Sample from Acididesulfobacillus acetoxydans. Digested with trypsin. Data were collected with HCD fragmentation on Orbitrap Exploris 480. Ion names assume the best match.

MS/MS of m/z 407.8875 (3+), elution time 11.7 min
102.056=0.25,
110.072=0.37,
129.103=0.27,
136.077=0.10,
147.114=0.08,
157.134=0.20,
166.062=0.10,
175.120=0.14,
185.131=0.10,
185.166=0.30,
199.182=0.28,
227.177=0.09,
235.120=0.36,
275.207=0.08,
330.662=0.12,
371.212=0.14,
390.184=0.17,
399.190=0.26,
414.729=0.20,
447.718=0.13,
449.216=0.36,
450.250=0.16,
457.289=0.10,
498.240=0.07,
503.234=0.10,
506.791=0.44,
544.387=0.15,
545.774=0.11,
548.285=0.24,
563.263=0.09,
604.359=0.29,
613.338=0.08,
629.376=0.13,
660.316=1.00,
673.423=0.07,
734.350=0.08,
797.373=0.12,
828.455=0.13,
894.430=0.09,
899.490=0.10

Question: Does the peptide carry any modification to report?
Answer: No, nothing to report.

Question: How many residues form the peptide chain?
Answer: Residues: 11.

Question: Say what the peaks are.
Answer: 175.120 y1+ +R, 563.263 y5+, 660.316 y6+ +P, 330.662 y6++, 797.373 y7+ +H, 399.190 y7++, 894.430 y8+ +P, 447.718 y8++, 498.240 y9++ +T, 227.177 b2+ +IL, 390.184 y7-H2O++, 545.774 y10-H2O++, 199.182 a2+, 102.056 imm E, 110.072 imm H

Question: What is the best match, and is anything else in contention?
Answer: ILTPHPGEMAR - 0.99
Another precursor seems to contribute: RYEVEGLVKK (3+, m/z 407.57): 147.114 y1+, 275.207 y2+, 449.216 b3+, 544.387 y5+, 548.285 b4+, 673.423 y6+, 734.350 b6+